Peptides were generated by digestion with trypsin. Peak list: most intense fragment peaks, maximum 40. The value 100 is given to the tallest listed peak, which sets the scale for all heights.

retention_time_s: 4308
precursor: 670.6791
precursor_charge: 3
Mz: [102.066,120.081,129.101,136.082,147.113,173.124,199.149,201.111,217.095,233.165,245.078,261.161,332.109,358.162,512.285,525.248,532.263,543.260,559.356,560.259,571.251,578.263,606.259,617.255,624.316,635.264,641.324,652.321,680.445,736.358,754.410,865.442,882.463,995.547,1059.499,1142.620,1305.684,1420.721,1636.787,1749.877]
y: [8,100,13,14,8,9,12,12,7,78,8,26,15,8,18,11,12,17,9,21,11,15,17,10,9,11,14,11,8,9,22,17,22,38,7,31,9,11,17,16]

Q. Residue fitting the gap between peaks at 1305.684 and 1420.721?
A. Measured gap 115.037 versus residue mass 115.027: a match to aspartate (D).

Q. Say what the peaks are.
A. 147.113 = y1; 512.285 = y4; 641.324 = y5; 754.410 = y6; 882.463 = y7; 995.547 = y8; 1142.620 = y9; 1305.684 = y10; 1420.721 = y11; 1636.787 = y13; 1749.877 = y14; 261.161 = b2; 129.101 = y1-H2O; 865.442 = y7-NH3; 233.165 = a2; 245.078 = int. ED; 332.109 = int. SED; 120.081 = imm F

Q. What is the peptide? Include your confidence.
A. FILSEDYFLQLEHDLK, probability 0.99

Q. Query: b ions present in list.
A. b2.

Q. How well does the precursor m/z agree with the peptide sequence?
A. theoretical_mz=670.6788; error=+0.4 ppm.